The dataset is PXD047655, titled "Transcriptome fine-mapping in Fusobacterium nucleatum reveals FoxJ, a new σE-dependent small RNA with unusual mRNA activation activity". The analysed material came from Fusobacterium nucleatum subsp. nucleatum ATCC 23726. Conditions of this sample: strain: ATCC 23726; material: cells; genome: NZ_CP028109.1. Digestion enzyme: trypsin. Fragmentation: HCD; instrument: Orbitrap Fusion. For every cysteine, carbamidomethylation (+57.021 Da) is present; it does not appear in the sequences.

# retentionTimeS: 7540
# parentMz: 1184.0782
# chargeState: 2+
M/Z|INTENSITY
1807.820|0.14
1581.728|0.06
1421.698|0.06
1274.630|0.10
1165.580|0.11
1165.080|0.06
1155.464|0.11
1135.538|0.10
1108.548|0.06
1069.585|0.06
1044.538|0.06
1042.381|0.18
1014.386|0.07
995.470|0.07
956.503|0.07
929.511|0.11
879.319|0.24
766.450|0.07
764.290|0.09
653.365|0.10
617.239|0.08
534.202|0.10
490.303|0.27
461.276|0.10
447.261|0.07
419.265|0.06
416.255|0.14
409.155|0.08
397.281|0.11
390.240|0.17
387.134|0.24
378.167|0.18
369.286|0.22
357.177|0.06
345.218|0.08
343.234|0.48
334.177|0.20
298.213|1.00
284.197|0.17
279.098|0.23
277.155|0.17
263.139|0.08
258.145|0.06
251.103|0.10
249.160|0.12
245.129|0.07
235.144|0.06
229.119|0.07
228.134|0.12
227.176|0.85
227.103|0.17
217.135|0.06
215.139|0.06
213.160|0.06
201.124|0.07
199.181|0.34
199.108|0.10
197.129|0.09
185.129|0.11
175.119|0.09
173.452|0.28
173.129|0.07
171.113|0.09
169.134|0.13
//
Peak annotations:
| m/z | ion |
|---|---|
| 199.18 | a2 |
| 227.18 | b2 |
| 284.20 | int LAV |
| 298.21 | b3 |
| 334.18 | int AVY |
| 343.23 | y3 |
| 369.29 | a4 |
| 378.17 | int FTE |
| 387.13 | int PEC |
| 397.28 | b4 |
| 409.16 | int CFT |
| 447.26 | int LAVY |
| 490.30 | y4 |
| 534.20 | int PECF |
| 653.37 | y5 |
| 764.29 | int PECFTE |
| 766.45 | y6 |
| 929.51 | y7 |
| 1044.54 | y8 |
| 1274.63 | y10 |
| 1421.70 | y11 |
| 1581.73 | y12 |
| 1807.82 | y14 |
Best candidate: LLAVYPECFTEDYLYFPVK (fairly confident)
Elemental formula: C115H163N21O31S | Mass error: -5.3 ppm | Matched intensity: 54% | Cleavages seen: 13 of 18 | Protein: S4 domain protein (HMPREF0397_0790, D5RC55) | Organism: Fusobacterium nucleatum | Order not shown by the fragments: P6-E7, T10-E11, P17-K19